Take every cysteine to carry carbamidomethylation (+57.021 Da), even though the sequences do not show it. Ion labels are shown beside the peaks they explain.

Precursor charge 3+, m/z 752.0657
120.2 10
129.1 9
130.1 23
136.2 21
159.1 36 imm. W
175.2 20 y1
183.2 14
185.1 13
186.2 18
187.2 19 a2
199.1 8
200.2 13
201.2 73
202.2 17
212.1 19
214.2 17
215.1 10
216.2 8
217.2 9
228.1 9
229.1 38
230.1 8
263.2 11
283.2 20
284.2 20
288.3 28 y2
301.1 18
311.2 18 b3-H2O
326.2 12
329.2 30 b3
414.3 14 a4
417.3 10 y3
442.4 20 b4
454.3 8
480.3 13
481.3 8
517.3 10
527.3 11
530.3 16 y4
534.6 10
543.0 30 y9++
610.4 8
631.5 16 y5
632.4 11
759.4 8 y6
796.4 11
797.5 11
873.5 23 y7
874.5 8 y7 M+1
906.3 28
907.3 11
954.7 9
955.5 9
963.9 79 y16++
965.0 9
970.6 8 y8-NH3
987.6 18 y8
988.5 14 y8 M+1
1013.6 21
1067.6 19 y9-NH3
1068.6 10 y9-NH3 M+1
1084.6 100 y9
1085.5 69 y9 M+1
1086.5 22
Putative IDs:
1. LTNILSEWNVPNNQTLELR	99%
Modified residues: none
Cleavages seen: 11 of 18
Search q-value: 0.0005
Stretches of unproven order: L1-N3, L5-V10

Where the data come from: Derived from Flavobacterium sp. 316. Sample details: strain: DSM2064 (UW101); treatment: phosphate replete; dose: 1.4 mM KH2PO4; medium: Minimal A medium with glucose. Proteins were cut into peptides with trypsin. Tandem mass spectra were obtained on Orbitrap Fusion ETD. Expect fragment mass errors of up to 0.5 m/z.